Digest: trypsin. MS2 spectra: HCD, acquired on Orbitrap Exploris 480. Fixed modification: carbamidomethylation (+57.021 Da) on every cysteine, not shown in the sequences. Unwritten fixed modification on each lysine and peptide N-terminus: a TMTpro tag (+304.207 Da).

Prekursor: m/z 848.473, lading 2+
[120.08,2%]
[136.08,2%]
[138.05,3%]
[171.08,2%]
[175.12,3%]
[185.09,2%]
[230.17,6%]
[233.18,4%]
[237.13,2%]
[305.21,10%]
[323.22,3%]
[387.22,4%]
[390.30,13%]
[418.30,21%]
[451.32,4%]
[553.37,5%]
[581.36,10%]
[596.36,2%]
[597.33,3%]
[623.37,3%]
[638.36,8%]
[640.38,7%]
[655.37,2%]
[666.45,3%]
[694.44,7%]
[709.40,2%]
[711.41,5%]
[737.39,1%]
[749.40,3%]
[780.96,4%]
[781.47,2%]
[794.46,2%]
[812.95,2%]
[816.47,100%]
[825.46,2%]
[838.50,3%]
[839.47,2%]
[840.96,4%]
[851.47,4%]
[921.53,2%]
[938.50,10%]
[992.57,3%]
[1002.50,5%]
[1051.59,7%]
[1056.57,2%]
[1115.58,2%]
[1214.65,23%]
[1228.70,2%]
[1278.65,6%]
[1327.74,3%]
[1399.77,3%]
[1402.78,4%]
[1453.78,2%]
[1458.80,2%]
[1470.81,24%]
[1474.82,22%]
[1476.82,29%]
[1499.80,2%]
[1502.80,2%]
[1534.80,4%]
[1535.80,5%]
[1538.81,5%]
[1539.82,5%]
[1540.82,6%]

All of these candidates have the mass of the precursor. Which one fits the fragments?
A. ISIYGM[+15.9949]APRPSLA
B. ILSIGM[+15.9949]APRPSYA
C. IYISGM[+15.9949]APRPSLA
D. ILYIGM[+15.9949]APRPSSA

Chosen: C (IYISGM[+15.9949]APRPSLA).

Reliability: high
Fragment ions: 387.22 is y4; 640.38 is y6; 711.41 is y7; 1002.50 is y10; 1115.58 is y11; 1278.65 is y12; 418.30 is b1; 581.36 is b2; 694.44 is b3; 781.47 is b4; 838.50 is b5; 1056.57 is b7; 655.37 is b9^2; 851.47 is y9-CH4SO; 938.50 is y10-CH4SO; 1051.59 is y11-CH4SO; 1214.65 is y12-CH4SO; 921.53 is b6-CH4SO; 992.57 is b7-CH4SO; 390.30 is a1; 553.37 is a2; 666.45 is a3; 816.47 is p-CH4SO^2; 839.47 is p-H2O^2; 136.08 is immonium Y; 305.21 is whole tag